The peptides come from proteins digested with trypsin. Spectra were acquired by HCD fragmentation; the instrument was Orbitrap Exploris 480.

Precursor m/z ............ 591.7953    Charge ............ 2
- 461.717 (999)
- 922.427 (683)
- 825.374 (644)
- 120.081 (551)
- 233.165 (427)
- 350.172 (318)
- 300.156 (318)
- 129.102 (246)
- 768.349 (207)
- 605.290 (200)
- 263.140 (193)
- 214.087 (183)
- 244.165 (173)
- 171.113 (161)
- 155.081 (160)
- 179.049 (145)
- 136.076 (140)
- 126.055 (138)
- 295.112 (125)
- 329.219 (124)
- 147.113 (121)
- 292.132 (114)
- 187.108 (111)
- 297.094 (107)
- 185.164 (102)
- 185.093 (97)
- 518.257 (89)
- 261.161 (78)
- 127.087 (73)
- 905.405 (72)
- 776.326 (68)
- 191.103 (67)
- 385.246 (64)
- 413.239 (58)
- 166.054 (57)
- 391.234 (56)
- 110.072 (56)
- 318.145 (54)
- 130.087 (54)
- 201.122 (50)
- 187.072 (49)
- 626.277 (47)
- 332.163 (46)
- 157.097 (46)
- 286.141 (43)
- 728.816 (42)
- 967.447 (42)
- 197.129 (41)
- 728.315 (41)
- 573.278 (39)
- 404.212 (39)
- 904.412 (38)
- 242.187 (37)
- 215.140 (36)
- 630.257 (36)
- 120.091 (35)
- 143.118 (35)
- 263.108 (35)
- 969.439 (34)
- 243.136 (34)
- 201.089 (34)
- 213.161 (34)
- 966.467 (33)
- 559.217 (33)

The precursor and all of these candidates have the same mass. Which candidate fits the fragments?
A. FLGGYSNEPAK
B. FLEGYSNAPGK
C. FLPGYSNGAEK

Answer: C

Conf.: confident, 99%
Peak labels: F immonium at 120.081, internal-PG-CO at 127.087, y1-H2O at 129.102, y1-NH3 at 130.087, Y immonium at 136.076, y1 at 147.113, internal-PG at 155.081, internal-AE at 201.089, a2 at 233.165, b2 at 261.161, internal-PGY at 318.145, y4 at 404.212, y9^2 at 461.717, y5 at 518.257, y6 at 605.290, y7 at 768.349, y8 at 825.374, y9-H2O at 904.412, y9-NH3 at 905.405, y9 at 922.427